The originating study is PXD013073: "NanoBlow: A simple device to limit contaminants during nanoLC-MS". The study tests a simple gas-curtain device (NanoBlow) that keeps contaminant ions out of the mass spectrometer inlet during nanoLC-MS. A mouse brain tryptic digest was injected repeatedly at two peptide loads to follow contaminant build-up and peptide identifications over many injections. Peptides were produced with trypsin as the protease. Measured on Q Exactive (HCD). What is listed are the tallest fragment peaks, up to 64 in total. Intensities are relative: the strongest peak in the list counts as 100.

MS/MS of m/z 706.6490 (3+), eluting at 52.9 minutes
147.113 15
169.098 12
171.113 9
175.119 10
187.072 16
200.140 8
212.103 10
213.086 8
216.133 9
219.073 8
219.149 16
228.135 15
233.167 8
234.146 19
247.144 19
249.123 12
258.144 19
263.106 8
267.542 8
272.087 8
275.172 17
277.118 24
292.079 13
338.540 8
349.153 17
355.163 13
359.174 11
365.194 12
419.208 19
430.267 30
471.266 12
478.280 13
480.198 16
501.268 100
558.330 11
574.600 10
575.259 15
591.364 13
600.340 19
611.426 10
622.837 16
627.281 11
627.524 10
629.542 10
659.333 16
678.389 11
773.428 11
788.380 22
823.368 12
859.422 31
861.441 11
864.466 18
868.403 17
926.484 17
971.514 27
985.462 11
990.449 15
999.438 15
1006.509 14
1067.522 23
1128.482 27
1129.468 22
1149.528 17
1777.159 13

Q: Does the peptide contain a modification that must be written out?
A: No modification to report.

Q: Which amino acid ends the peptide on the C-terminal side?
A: K, that is, lysine.

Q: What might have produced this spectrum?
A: AVSMHEVNMEMAENDPVSK
Probability correct: 99%
Other contenders: none

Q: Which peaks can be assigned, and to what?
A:
y1 +K: 147.113
y2 +S: 234.146
y4 +PV: 430.267
y6 +ND: 659.333
y7 +E: 788.380
y8 +A: 859.422
y9 +M: 990.449
b2 +AV: 171.113
b3 +S: 258.144
b8: 868.403
b9 +M: 999.438
b10 +E: 1128.482
y2-H2O: 216.133
Probable second peptide in the scan: LGHGLLSGEYSKPALESGDGEQVPEQK [z=4] - y2 275.172, b4 365.194, b5 478.280, y4 501.268, b6 591.364, y5 600.340